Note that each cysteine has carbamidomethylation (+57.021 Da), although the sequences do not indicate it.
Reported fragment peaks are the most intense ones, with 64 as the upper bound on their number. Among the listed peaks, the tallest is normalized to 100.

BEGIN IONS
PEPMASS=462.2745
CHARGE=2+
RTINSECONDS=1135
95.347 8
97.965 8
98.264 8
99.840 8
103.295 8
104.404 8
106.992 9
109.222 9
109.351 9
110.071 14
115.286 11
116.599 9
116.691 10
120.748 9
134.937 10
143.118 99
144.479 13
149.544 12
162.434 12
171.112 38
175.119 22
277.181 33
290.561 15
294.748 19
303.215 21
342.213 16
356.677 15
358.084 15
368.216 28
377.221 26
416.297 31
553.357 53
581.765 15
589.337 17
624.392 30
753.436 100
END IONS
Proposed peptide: GIEAHIKR
Assignment confidence: 99%
Mods: none | Chemical formula: C40H70N14O11 | Monoisotopic mass: 922.5348 Da | Intensity explained: 64% | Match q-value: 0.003 | Taxon: Flavobacterium johnsoniae | Specificity: one end was not made by the enzyme
Peaks accounted for: y1 at 175.119, y2 at 303.215, y3 at 416.297, y4 at 553.357, y4^2 at 277.181, y5 at 624.392, y6 at 753.436, y6^2 at 377.221, b2 at 171.112, y6-18^2 at 368.216, a2 at 143.118, imm H at 110.071

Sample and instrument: The analysed material came from Flavobacterium johnsoniae UW101. Sample details: strain: UW101; extract: SDS-PAGE gel bands, trypsin digest. The digestion used trypsin. What were the spectra measured on? Orbitrap Fusion Lumos.